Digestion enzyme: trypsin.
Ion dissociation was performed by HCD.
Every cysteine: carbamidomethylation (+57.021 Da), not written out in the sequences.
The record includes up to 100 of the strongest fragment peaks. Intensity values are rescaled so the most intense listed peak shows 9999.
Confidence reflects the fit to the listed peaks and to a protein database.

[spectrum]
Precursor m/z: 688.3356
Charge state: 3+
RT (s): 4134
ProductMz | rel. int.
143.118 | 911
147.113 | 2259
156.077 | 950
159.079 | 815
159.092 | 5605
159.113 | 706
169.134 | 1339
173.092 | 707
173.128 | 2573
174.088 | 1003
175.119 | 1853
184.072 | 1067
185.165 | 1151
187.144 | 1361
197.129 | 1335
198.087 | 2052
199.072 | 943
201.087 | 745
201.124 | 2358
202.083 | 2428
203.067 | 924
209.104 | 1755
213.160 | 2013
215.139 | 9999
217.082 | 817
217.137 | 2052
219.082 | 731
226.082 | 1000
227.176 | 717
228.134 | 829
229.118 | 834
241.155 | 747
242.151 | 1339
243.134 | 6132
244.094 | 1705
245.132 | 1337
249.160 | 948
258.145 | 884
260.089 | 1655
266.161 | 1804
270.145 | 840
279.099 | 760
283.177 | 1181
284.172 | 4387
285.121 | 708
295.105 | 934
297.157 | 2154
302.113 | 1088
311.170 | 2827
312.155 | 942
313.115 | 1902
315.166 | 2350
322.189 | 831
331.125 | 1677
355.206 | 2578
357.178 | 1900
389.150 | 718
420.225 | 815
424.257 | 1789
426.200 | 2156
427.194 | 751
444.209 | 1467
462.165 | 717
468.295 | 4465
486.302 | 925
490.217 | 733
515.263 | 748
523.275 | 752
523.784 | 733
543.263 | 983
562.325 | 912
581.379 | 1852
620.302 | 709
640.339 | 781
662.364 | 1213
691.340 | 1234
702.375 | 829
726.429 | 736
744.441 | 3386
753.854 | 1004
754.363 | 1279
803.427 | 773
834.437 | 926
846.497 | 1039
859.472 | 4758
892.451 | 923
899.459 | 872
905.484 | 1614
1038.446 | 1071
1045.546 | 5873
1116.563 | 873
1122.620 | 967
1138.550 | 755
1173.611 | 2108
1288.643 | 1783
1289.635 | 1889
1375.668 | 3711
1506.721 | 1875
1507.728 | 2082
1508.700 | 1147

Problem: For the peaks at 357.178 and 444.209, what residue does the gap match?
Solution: Gap of 87.031 observed, consistent with residue mass 87.032 for serine (S).

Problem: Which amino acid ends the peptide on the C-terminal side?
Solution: Lysine [K].

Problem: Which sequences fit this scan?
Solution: LENSIMSDGAWDYLLAHK
Confidence: 99%

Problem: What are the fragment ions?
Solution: a2 215.139; b2 243.134; y8 1045.546; immonium W 159.092; y7 859.472; y4 468.295; y2 284.172; y12 1375.668; y6 744.441; y3 355.206; int. SI-CO 173.128; int. NS 202.083; int. SI 201.124; int. NSI 315.166; y1 147.113; b4-H2O 426.200; int. NSI-H2O 297.157; y10 1173.611; y13 13C 1507.728; int. IM-CO 217.137; int. ENS-H2O 313.115; b3 357.178; y11 13C 1289.635; y13 1506.721; y5 581.379; y2-H2O 266.161; y11 1288.643; int. AH 209.104; int. EN 244.094; int. ENS 331.125; int. SDG 260.089; b4 444.209; int. IM 245.132; int. WD 302.113; int. NS-H2O 184.072; y13 2+ 753.854; int. NS-CO 174.088; int. EN-H2O 226.082; int. SD 203.067; int. LAH 322.189; int. DY 279.099; y8 2+ 523.275; int. MS 219.082; int. LL 227.176

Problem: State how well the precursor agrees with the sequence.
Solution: The calculated m/z comes out at 688.3349, for an error of +1.0 ppm.